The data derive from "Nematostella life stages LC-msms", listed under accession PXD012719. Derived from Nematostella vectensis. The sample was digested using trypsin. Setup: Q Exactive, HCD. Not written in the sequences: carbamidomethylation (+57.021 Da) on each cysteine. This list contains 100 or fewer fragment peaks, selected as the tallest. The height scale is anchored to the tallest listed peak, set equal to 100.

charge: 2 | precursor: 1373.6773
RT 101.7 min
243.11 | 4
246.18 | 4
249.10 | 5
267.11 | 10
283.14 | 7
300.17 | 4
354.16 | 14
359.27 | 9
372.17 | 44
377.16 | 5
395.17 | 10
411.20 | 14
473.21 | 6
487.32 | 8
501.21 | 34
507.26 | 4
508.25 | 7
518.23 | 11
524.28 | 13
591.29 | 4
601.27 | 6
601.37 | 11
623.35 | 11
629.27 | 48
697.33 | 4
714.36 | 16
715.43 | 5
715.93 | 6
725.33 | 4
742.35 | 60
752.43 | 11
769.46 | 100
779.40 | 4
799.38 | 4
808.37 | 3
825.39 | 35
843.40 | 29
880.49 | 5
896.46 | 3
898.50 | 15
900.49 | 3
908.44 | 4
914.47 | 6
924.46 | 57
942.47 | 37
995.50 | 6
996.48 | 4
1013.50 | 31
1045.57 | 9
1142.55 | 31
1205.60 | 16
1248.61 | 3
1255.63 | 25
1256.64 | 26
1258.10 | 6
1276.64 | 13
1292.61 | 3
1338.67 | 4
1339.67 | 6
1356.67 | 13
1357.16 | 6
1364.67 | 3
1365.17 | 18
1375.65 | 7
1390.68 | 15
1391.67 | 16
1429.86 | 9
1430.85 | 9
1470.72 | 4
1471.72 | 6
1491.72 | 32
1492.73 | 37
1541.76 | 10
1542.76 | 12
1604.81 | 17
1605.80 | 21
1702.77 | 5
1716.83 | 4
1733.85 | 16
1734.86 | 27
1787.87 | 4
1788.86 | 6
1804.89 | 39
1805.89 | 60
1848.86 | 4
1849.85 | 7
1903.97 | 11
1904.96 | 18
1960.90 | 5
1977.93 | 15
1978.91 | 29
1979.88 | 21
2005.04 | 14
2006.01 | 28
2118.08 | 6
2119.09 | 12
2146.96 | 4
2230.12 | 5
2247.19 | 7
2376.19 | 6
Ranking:
#1 AYHEQLTVAEITNACFEPANQLVK	secure
Elemental formula: C121H188N32O39S; Theoretical neutral mass: 2745.3432 Da; Error: -1.2 ppm; Backbone bonds with an ion: 20 of 23; Species: Nematostella vectensis; Precursor neutral mass: 2745.340 Da; Residues whose order the peaks leave open: A1-Y2, P18-A19, V23-K24
Fragment assignments: 246.18: y2, 359.27: y3, 487.32: y4, 601.37: y5, 769.46: y7, 898.50: y8, 1045.57: y9, 1205.60: y10, 1276.64: y11, 1390.68: y12, 1491.72: y13, 1604.81: y14, 1733.85: y15, 1804.89: y16, 1903.97: y17, 2118.08: y19, 1256.64: y22++, 372.17: b3, 501.21: b4, 629.27: b5, 742.35: b6, 843.40: b7, 942.47: b8, 1013.50: b9, 1142.55: b10, 1255.63: b11, 1356.67: b12, 1470.72: b13, 1541.76: b14, 1848.86: b16, 752.43: y7-NH3, 880.49: y8-H2O, 1716.83: y15-NH3, 1787.87: y16-NH3, 354.16: b3-H2O, 725.33: b6-NH3, 825.39: b7-H2O, 924.46: b8-H2O, 995.50: b9-H2O, 996.48: b9-NH3, 1338.67: b12-H2O, 473.21: a4, 601.27: a5, 714.36: a6, 914.47: a8, 1364.67: parent-H2O++, 1365.17: parent-NH3++, 243.11: int. NQ, 249.10: int. HE-H2O, 267.11: int. HE, 283.14: int. PAN, 377.16: int. HEQ-H2O, 395.17: int. HEQ, 411.20: int. PANQ, 508.25: int. HEQL, 524.28: int. PANQL, 623.35: int. PANQLV, 1339.67: b12-H2O isotope, 1391.67: y12 isotope, 1471.72: b13 isotope, 1492.73: y13 isotope, 1542.76: b14 isotope, 1605.80: y14 isotope, 1734.86: y15 isotope, 1788.86: y16-NH3 isotope, 1805.89: y16 isotope, 1849.85: b16 isotope, 2119.09: y19 isotope